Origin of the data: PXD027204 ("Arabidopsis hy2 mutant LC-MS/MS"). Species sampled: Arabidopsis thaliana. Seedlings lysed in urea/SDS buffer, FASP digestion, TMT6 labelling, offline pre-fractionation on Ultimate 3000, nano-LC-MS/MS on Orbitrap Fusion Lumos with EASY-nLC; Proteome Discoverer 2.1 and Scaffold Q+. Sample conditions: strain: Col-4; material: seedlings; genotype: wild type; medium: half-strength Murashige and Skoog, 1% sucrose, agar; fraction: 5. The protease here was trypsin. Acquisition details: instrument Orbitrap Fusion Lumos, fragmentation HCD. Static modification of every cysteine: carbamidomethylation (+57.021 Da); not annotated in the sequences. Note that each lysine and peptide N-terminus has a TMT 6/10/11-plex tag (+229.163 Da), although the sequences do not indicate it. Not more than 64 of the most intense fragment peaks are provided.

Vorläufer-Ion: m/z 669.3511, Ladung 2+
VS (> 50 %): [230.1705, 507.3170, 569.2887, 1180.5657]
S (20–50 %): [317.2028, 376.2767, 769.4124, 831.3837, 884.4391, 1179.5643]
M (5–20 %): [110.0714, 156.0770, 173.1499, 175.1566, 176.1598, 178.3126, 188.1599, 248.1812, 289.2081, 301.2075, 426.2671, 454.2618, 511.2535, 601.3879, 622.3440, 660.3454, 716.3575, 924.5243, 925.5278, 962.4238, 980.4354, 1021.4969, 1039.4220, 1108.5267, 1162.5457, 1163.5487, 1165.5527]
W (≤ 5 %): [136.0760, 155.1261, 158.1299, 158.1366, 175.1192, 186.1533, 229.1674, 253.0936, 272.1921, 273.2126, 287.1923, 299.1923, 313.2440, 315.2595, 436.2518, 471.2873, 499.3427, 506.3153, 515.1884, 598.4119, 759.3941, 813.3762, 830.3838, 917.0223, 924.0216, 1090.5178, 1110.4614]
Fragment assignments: 376.2767 (y1), 507.3170 (y2), 622.3440 (y3), 769.4124 (y4), 884.4391 (y5), 1021.4969 (y6), 511.2535 (y6(2+)), 317.2028 (b1), 454.2618 (b2), 569.2887 (b3), 716.3575 (b4), 831.3837 (b5), 962.4238 (b6), 436.2518 (b2-H2O), 813.3762 (b5-H2O), 289.2081 (a1), 426.2671 (a2), 660.3454 (precursor-H2O(2+)), 253.0936 (int. HD), 515.1884 (int. HDFD), 110.0714 (imm. H), 230.1705 (intact tag)
Best hit: SHDFDMK, near certain
Modifications: only the fixed ones; Molecular formula: C53[13C]8H94N12[15N]2O17S; Calculated mass: 1336.6851 Da; Error: +1.9 ppm; Cleavages seen: 6 of 6; Order taken from the database: none